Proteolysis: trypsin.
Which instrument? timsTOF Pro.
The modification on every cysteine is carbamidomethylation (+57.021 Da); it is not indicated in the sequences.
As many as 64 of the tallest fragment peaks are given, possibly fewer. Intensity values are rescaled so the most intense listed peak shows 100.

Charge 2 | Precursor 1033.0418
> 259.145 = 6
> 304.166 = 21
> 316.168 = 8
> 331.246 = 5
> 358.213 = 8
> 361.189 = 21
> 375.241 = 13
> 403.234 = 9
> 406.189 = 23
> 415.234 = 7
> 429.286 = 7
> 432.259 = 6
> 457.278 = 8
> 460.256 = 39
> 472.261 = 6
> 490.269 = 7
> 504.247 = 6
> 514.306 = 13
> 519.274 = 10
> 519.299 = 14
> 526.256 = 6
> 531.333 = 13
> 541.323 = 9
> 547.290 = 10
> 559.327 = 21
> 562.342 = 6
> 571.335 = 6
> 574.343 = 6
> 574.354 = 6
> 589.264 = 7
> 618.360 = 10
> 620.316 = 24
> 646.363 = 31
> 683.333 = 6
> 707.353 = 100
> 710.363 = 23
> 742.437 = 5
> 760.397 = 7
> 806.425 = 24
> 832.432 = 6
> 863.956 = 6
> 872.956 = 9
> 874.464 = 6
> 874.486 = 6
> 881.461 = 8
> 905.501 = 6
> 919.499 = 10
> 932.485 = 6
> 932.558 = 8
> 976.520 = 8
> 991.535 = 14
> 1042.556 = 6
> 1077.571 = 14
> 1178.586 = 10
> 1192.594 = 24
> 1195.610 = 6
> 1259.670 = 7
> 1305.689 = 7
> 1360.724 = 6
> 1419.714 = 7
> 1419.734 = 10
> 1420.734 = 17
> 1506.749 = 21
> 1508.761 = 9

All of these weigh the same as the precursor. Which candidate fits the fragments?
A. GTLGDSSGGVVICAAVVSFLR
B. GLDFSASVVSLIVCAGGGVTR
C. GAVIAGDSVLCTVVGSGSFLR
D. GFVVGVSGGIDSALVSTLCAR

D, i.e. GFVVGVSGGIDSALVSTLCAR.

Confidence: 99%
Assignments:
- y6, 707.35
- b5, 460.26
- b7, 646.36
- y7, 806.43
- y11, 1192.59
- y5, 620.32
- y3, 406.19
- y14(2+), 710.36
- b6, 559.33
- b3, 304.17
- y15, 1506.75
- y14 M+1, 1420.73
- y10, 1077.57
- a4, 375.24
- a6, 531.33
- y4, 519.27
- y14, 1419.73
- a7, 618.36
- y8, 919.50
- y18-NH3(2+), 872.96
- b6-H2O, 541.32
- b4, 403.23
- y18(2+), 881.46
- b9, 760.40
- b14, 1259.67
- y12, 1305.69
- a5, 432.26